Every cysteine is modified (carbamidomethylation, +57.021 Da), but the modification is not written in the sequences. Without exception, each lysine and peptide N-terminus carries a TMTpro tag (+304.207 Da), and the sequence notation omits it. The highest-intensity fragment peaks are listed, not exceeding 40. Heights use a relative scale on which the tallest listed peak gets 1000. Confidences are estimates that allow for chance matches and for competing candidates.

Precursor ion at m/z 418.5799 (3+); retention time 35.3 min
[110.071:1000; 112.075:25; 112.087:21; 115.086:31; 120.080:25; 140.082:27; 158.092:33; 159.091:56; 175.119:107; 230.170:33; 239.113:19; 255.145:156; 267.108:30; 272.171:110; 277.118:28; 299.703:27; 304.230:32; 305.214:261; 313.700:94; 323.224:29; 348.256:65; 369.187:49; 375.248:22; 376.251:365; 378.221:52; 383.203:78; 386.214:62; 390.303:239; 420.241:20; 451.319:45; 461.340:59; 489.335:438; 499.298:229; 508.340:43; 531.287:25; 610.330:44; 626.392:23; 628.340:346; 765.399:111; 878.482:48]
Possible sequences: {"ALHELNPR": "confident, 99%"}
Modifications: only the fixed ones
Formula: C49[13C]7H93N15[15N]2O15
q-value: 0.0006
Protein: Queuosine 5'-phosphate N-glycosylase/hydrolase (QNG1, Q5T6V5)
Position in protein: 51-58
Protein's organism: Homo sapiens
Measured neutral mass: 1252.718 Da
Order not fixed by the main ion series: none
Interpreted peaks:
immonium H	110.071
immonium R-NH3	112.087
y1-NH3+	158.092
y1+	175.119
internal HE-CO	239.113
y2-NH3+	255.145
internal HE	267.108
y2+	272.171
whole tag	305.214
b3++	313.700
a1+	348.256
y3-NH3+	369.187
b1+	376.251
b4++	378.221
y6++	383.203
y3+	386.214
a2+	461.340
b2+	489.335
y4+	499.298
y5-H2O+	610.330
b3+	626.392
y5+	628.340
y6+	765.399
y7+	878.482

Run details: Biological source: Homo sapiens. Enzyme used for proteolysis: trypsin. MS2 spectra: HCD, acquired on Orbitrap Exploris 480.